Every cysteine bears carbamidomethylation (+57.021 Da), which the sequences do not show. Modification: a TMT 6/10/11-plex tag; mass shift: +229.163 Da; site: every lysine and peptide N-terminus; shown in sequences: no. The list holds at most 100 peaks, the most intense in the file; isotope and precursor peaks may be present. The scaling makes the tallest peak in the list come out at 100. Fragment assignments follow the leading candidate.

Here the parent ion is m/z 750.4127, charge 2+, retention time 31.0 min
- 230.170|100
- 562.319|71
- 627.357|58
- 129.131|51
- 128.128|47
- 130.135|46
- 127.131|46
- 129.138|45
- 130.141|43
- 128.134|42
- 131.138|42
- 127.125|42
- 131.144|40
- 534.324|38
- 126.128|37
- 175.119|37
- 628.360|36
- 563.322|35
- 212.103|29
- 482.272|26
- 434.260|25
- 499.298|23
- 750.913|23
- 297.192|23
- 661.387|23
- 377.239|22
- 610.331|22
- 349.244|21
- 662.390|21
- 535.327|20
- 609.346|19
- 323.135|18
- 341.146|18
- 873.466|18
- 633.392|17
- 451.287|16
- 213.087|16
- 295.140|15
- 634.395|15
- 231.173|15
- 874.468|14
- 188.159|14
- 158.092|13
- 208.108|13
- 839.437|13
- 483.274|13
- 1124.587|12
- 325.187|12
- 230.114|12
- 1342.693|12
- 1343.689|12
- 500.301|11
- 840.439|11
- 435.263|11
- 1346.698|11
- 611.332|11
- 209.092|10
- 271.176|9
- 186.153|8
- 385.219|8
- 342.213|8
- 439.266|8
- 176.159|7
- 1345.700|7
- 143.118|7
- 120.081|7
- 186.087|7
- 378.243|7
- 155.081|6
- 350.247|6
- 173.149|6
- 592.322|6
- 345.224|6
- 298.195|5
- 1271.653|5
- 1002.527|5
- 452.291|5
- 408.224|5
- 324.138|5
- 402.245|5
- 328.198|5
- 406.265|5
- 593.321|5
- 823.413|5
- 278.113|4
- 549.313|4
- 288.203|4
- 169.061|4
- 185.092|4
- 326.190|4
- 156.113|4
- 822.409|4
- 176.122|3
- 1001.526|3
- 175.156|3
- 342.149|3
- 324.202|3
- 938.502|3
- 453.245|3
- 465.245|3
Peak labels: 175.119 [y(1) +R], 288.203 [y(2) +L], 345.224 [y(3) +G], 402.245 [y(4) +G], 499.298 [y(5) +P], 627.357 [y(6) +Q], 839.437 [y(8) +PD], 938.502 [y(9) +V], 377.239 [b(1) +F], 434.260 [b(2) +G], 562.319 [b(3) +Q], 661.387 [b(4) +V], 873.466 [b(6) +PD], 1001.526 [b(7) +Q], 158.092 [y(1)-NH3], 271.176 [y(2)-NH3], 328.198 [y(3)-NH3], 385.219 [y(4)-NH3], 482.272 [y(5)-NH3], 610.331 [y(6)-NH3], 822.409 [y(8)-NH3], 349.244 [a(1)], 406.265 [a(2)], 534.324 [a(3)], 633.392 [a(4)], 155.081 [internal PG], 185.092 [internal PD-CO], 186.087 [internal GQ], 212.103 [internal PGG], 213.087 [internal PD], 325.187 [internal QVP], 341.146 [internal PDQ], 120.081 [immonium F], 230.170 [tag ion], 126.128 [reporter], 127.125 [reporter], 127.131 [reporter], 128.128 [reporter], 128.134 [reporter], 129.131 [reporter], 129.138 [reporter], 130.135 [reporter], 130.141 [reporter], 131.138 [reporter], 131.144 [reporter], 176.122 [y(1) isotope], 231.173 [tag ion isotope], 326.190 [internal QVP isotope], 342.149 [internal PDQ isotope], 350.247 [a(1) isotope], 378.243 [b(1) isotope], 435.263 [b(2) isotope], 483.274 [y(5)-NH3 isotope], 500.301 [y(5) isotope], 535.327 [a(3) isotope], 563.322 [b(3) isotope], 611.332 [y(6)-NH3 isotope], 628.360 [y(6) isotope], 840.439 [y(8) isotope], 874.468 [b(6) isotope]
Suggested sequence: FGQVPDQPGGLR - very strong
Mods: only the fixed ones
Precursor mass error: +0.9 ppm
Residues the ladder does not order: P5-D6

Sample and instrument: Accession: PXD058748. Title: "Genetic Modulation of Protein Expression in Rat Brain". The sample under study is from Rattus norvegicus. The sample: material: whole brain. Proteolytic enzyme: trypsin. Mass spectrometer Orbitrap Fusion, fragmentation HCD.